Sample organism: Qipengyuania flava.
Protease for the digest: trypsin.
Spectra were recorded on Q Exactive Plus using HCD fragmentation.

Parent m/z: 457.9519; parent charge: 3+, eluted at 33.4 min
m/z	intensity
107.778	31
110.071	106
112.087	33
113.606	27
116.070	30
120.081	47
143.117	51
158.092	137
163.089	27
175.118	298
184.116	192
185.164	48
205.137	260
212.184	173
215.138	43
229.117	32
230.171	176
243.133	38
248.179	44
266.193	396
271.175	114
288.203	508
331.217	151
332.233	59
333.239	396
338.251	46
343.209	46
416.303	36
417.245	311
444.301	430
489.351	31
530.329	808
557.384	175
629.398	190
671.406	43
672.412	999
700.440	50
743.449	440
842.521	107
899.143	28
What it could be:
1. (tmt)-TLLDAVLELR	0.99
Modified residues: a TMT 6/10/11-plex tag on the N-terminus | Precursor error: +0.2 ppm | Share of listed intensity explained: 71% | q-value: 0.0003 | Protein: Bifunctional protein PutA (putA, A0A5P6N9C7) | Position in protein: 645-654 | Neutral mass: 1370.834 Da
Marked peaks: 112.087 [immonium R-NH3] | 158.092 [y1-NH3] | 175.118 [y1] | 215.138 [int(LE-CO)] | 229.117 [int(LD)] | 230.171 [cleaved tag] | 243.133 [int(LE)] | 271.175 [y2-NH3] | 288.203 [y2] | 331.217 [b1] | 416.303 [a2] | 417.245 [y3] | 444.301 [b2] | 530.329 [y4] | 557.384 [b3] | 629.398 [y5] | 672.412 [b4] | 700.440 [y6] | 743.449 [b5] | 842.521 [b6]